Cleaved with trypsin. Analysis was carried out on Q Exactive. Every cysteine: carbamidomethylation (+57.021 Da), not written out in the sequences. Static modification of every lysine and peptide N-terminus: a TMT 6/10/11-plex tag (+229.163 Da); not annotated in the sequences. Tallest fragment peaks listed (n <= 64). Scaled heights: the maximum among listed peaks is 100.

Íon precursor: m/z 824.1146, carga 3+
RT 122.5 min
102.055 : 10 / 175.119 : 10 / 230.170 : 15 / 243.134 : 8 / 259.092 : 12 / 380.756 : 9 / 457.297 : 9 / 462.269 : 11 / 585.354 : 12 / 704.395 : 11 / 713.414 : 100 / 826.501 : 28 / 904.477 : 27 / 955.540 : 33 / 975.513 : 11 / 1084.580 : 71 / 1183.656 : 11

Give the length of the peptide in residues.
Number of residues: 21.

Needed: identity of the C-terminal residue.
Residue: arginine (R).

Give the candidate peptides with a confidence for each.
INAGQIEEVIAQAEAELSLSR 99%

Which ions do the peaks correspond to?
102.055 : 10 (imm E) / 175.119 : 10 (y1) / 230.170 : 15 (whole tag) / 243.134 : 8 (int(IE)) / 259.092 : 12 (int(EE)) / 380.756 : 9 (unassigned) / 457.297 : 9 (b2) / 462.269 : 11 (y4) / 585.354 : 12 (b4) / 704.395 : 11 (y6) / 713.414 : 100 (b5) / 826.501 : 28 (b6) / 904.477 : 27 (y8) / 955.540 : 33 (b7) / 975.513 : 11 (y9) / 1084.580 : 71 (b8) / 1183.656 : 11 (b9)

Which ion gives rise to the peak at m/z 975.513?
Peak m/z 975.513 -> y9: the last 9 residues (AEAELSLSR), charge 1+.

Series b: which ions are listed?
b2, b4, b5, b6, b7, b8 and b9.

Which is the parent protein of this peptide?
NADH dehydrogenase [ubiquinone] 1 alpha subcomplex subunit 5 (ndufa5, Q5BJA2), residues 72 to 92.

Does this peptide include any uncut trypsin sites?
The peptide contains none.